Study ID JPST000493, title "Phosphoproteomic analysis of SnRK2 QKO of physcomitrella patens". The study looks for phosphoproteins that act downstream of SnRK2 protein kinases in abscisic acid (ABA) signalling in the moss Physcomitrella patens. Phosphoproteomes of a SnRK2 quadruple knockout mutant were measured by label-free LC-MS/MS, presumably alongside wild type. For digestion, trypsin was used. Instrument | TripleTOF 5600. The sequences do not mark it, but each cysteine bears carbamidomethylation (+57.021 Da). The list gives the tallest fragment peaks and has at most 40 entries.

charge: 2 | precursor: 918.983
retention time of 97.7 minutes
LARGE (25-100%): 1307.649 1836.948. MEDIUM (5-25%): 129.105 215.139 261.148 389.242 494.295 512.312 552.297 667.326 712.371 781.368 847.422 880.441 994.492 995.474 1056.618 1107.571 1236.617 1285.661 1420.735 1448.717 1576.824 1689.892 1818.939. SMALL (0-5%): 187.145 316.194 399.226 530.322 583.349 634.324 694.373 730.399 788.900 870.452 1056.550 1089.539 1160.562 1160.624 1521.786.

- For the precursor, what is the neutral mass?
  Taking the proton mass 1.00728 off the m/z and then multiplying by 2 gives 1835.951 Da.

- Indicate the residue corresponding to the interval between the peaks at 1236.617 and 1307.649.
  The observed gap, 71.032, agrees with the residue mass of alanine (A), 71.037.

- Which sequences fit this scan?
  {"TLTTLAELNVNDYKLE": "almost certain"}

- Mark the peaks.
  261.148  y2
389.242  y3
552.297  y4
667.326  y5
781.368  y6
880.441  y7
994.492  y8
1107.571  y9
1236.617  y10
1307.649  y11
1420.735  y12
1521.786  y13
215.139  b2
530.322  b5
730.399  b7
1285.661  b12
1448.717  b13
1576.824  b14
788.900  b14^2
1689.892  b15
1089.539  y9-H2O
399.226  b4-H2O
512.312  b5-H2O
583.349  b6-H2O
187.145  a2

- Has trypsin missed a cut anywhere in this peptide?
  The count is 1, after K14.